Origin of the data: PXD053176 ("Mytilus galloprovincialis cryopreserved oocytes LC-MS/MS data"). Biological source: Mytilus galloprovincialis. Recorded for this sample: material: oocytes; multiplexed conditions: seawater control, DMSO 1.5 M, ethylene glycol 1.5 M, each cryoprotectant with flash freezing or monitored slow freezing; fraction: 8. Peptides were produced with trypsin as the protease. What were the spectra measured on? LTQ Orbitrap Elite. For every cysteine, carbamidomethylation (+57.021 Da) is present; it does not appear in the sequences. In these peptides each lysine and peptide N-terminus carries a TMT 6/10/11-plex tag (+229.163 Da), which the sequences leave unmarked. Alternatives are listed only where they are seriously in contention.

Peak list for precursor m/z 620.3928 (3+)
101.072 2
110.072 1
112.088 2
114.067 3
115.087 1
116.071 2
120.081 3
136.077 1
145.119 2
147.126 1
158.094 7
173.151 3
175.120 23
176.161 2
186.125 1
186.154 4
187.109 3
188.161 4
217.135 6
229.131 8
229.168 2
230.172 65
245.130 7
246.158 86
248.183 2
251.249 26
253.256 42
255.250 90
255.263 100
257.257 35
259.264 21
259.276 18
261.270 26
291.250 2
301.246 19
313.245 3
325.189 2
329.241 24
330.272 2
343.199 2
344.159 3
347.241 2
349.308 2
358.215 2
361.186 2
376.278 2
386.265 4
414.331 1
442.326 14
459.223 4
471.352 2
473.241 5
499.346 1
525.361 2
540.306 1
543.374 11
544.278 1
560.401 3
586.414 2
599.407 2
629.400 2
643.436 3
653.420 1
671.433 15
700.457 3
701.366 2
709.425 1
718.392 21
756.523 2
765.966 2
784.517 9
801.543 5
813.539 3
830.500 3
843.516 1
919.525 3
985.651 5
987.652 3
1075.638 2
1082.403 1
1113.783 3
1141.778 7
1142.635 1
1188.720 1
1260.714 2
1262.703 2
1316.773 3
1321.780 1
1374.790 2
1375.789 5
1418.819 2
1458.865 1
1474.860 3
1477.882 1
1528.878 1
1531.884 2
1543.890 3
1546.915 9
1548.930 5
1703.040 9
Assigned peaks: 175.120 y1 +R; 246.158 y2 +A; 361.186 y3 +D; 718.392 y6 +PFL; 709.425 y10++; 765.966 y11++ +I; 329.241 b1 +V; 442.326 b2 +I; 543.374 b3 +T; 671.433 b4 +Q; 784.517 b5 +L; 1141.778 b6 +K; 158.094 y1-NH3; 229.131 y2-NH3; 344.159 y3-NH3; 701.366 y6-NH3; 525.361 b3-H2O; 653.420 b4-H2O; 301.246 a1; 414.331 a2; 643.436 a4; 756.523 a5; 1113.783 a6; 325.189 int ITQ-H2O; 343.199 int ITQ; 358.215 int PFL; 473.241 int PFLD; 544.278 int PFLDA; 599.407 int QLK; 700.457 int TQLK; 101.072 imm(Q); 112.088 imm(R-NH3); 120.081 imm(F); 230.172 tag ion
Peptide call: VITQLKPFLDAR (confidence 99%)
PTMs: only the fixed ones | Monoisotopic mass: 1858.1446 Da | Precursor error: +6.4 ppm | Intensity explained: 41% | Order not fixed by the main ion series: P7-L9